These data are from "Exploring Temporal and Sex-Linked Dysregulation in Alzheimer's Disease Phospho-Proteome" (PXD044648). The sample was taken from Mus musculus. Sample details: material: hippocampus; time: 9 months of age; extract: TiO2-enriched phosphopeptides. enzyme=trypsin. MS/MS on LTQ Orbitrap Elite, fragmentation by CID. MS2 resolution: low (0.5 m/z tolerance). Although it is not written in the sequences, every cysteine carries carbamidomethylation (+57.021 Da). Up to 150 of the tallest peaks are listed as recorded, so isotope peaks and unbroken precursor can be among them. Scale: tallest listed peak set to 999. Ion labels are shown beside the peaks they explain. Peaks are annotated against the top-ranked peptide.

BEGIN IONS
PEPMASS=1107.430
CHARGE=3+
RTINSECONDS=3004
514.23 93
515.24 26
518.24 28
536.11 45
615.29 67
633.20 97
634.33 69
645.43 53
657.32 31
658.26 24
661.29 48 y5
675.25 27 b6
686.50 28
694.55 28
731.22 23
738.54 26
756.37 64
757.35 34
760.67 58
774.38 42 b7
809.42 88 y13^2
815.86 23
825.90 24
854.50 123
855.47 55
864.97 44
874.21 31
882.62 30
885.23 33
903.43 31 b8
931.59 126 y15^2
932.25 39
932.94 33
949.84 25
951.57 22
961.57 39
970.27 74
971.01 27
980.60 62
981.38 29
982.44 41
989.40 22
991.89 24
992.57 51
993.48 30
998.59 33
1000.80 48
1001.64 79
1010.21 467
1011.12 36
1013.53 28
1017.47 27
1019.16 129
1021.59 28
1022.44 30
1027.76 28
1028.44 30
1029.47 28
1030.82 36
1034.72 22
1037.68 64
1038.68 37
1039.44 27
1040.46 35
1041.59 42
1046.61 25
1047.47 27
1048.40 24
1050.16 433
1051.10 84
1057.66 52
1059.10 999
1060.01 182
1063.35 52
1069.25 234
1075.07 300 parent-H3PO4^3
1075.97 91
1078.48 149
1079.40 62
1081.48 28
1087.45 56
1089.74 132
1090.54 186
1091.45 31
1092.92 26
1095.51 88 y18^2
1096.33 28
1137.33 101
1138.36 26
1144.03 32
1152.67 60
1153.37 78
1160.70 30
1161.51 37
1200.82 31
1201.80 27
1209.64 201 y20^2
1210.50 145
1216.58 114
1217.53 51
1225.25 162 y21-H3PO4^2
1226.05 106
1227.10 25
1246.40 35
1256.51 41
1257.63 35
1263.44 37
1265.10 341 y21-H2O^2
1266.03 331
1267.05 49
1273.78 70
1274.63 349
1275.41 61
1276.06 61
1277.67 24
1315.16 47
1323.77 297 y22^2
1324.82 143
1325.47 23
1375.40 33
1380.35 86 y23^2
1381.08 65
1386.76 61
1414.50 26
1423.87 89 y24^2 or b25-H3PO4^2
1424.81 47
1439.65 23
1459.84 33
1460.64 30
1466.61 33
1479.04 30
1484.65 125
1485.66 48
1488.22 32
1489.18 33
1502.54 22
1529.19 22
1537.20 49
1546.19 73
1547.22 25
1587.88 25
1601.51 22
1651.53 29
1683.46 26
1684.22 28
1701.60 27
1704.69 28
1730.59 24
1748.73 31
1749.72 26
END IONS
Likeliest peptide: TEDESLVENNDNVDETEGS(+79.97)EEEDRENDK [75%]; alternatively TEDESLVENNDNVDET(+79.97)EGSEEEDRENDK [20%]
These differ only in where the modification sits.
Source protein: Isoform 2 of Nuclear autoantigenic sperm protein (Nasp, Q99MD9-2)
Organism: Mus musculus
Precursor neutral mass: 3319.268 Da